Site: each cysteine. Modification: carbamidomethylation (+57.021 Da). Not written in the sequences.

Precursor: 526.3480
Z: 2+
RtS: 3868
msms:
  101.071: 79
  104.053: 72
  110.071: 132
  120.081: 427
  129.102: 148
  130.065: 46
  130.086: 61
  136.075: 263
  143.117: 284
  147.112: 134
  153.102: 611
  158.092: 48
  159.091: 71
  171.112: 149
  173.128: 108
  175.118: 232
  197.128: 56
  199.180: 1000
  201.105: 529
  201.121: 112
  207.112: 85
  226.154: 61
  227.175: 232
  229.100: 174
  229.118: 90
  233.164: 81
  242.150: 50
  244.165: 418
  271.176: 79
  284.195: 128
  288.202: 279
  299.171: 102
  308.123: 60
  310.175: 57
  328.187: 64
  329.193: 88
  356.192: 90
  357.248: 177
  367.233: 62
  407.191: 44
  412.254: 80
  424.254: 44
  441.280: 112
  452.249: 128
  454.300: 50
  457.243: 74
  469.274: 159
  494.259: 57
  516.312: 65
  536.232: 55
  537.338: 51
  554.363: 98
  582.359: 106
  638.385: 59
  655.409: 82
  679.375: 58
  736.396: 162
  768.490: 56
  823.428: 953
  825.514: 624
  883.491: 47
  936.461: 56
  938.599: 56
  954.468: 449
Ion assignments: y1 +K = 147.112, y2 +P = 244.165, y3 +L = 357.248, y6 +QGI = 655.409, y7 +L = 768.490, y8 +G = 825.514, y9 +I = 938.599, b2 +LI = 227.175, b3 +G = 284.195, b6 +LQG = 582.359, y1-H2O = 129.102, y1-NH3 = 130.086, y2-H2O = 226.154, y6-NH3 = 638.385, a2 = 199.180, a6 = 554.363, int GLQ = 299.171, int GLQG = 356.192, int IGLQ = 412.254, Imm-Q = 101.071
Best hit: LIGLQGILPK 99%
Calculated monoisotopic mass: 1050.6801 Da
From protein: Mannosyl-oligosaccharide glucosidase (LOC116301958, A0A6P8IJU3)
Protein positions: 283-292

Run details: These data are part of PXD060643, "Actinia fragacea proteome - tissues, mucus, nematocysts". The sample comes from Actinia fragacea. Experimental condition: material: nematocysts; extract: SDT buffer protein extract, trypsin digest. Proteins were subjected to digestion with trypsin. The instrument used was Q Exactive HF.